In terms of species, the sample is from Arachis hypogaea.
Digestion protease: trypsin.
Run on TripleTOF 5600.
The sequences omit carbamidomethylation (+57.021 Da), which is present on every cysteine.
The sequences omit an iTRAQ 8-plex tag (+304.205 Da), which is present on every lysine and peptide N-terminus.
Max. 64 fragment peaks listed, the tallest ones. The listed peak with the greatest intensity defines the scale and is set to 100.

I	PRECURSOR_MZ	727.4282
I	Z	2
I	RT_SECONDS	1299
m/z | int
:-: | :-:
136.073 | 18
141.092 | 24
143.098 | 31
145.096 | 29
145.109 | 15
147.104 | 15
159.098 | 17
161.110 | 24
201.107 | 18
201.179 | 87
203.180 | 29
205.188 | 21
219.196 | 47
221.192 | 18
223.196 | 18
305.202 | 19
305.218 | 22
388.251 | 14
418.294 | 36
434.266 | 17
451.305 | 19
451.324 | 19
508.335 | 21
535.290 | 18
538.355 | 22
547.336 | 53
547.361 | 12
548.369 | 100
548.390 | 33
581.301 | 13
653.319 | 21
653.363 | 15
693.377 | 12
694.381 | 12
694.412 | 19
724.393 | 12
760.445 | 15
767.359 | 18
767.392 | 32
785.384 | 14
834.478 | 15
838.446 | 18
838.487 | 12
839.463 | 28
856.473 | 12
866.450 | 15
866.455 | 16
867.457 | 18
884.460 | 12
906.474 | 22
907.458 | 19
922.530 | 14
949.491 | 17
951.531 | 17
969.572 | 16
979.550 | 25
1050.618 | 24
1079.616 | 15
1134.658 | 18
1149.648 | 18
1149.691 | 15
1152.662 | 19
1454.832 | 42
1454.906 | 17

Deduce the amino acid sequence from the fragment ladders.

The neutral mass of the precursor (m/z 727.4282, 2+) is 1452.842 Da.

y ladder from the C-terminus, baseline water + proton = 19.018:
y1 451.324: +432.306 = K(+304.21)
y2 548.369: +97.045 = P
y4 760.445: +212.076 = a gap (could be D + P, in either order)
From the final y ion to the whole peptide (MH+): 693.40 = a gap, left open

Stepping through the b ions from the N-terminus, beginning from a proton (1.007):
b1 418.294: +417.287 = L/I with the terminal +304.21
b2 547.336: +129.042 = E
b3 694.412: +147.076 = F
b5 906.474: +212.062 = a gap (could be D + P, in either order)
Delta (MH+ - H2O - last b): 529.36 = a gap (could be K(+304.21) + P, in either order)

These steps get as far as LEF[212.062]PK, leaving the gaps open. Leu and Ile weigh the same, so both are written L.

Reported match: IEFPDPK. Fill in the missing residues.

PD accounts for the 212.062 gap (calc. 212.080).
Peptide mass: 1452.844 Da (calculated).

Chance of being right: 0.98
Fragment matches: 418.294 b(1), 451.324 y(1), 547.336 b(2), 548.369 y(2), 694.412 b(3), 760.445 y(4), 906.474 b(5)